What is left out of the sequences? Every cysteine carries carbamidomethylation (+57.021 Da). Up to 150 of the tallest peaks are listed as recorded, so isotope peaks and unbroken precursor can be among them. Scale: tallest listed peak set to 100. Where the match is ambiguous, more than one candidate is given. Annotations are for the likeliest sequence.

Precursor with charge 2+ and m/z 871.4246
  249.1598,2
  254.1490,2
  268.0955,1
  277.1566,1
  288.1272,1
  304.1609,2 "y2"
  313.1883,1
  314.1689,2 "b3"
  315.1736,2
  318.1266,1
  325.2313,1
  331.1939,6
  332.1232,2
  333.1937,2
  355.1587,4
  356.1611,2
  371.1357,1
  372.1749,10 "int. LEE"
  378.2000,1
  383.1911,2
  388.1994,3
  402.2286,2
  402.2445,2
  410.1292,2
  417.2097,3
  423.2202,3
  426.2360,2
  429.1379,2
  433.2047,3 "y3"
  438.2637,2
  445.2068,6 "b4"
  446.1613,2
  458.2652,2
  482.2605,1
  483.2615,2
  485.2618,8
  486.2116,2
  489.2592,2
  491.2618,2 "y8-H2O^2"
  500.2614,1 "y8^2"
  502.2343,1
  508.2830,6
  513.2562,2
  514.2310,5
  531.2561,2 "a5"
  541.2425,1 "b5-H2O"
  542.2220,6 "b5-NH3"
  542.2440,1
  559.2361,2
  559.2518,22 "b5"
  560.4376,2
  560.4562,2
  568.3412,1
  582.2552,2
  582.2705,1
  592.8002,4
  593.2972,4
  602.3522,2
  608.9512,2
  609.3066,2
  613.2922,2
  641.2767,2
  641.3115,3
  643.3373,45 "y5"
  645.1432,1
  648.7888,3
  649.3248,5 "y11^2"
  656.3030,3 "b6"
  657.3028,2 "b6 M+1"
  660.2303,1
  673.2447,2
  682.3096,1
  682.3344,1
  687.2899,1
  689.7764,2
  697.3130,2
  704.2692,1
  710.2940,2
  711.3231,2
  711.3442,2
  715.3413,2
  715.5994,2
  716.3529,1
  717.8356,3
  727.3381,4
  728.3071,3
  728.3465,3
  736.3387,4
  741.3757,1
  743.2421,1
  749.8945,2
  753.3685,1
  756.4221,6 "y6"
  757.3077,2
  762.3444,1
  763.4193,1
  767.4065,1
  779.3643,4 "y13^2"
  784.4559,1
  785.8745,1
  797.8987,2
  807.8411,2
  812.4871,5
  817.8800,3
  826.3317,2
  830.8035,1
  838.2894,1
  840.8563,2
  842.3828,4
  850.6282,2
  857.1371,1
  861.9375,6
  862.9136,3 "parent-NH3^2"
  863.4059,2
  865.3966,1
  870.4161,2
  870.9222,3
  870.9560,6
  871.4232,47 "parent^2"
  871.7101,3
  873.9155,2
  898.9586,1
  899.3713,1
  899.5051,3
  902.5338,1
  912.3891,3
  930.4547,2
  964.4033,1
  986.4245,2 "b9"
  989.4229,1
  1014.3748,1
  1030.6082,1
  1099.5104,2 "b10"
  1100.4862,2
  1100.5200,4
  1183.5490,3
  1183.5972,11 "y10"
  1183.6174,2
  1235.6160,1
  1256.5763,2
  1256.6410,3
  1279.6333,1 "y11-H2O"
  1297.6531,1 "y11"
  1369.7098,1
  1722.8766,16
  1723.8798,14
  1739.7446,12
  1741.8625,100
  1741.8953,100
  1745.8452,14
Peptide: LAEMNPSENIPLEER
Estimated probability: 99%
Modified residues: none
Formula: C73H120N20O27S
Mass error: -0.3 ppm
Protein match: Transcription factor AZF1 (AZF1, P41696)
Observed mass: 1740.835 Da
Order not shown by the fragments: L1-A2, E8-N9, P11-L12, E14-R15

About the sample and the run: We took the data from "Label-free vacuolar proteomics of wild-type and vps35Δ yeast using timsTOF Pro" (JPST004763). The material is from Saccharomyces cerevisiae. Sample conditions: strain: BY4741; material: isolated vacuoles; genotype: vps35 deletion; time: stationary phase. Enzyme: trypsin. Measurements were performed with timsTOF Pro as the instrument.